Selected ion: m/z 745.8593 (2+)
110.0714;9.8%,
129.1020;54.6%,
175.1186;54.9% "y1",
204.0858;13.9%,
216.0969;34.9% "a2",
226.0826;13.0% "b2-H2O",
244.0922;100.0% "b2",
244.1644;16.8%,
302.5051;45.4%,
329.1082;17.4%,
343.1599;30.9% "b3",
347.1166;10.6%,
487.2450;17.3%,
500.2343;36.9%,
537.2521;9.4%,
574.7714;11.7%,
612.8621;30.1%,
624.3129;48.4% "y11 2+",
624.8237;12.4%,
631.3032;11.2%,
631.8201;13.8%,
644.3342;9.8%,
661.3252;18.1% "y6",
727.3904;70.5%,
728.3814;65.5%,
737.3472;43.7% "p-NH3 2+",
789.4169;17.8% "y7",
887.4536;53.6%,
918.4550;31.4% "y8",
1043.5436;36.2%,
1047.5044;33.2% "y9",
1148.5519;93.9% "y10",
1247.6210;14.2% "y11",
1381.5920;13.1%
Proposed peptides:
- NEVTEEKNGTVDR [99%]
PTMs: none; Formula: C59H99N19O26; Calculated monoisotopic mass: 1489.7009 Da; Precursor mass error: +2.1 ppm; Share of listed intensity explained: 49%; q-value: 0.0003; Neutral mass: 1489.704 Da; Stretches of unproven order: N1-E2, N8-D12

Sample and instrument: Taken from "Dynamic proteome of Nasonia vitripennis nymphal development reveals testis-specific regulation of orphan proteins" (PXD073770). Taxon: Nasonia vitripennis. The protease used was trypsin. Instrument of acquisition: Q Exactive HF.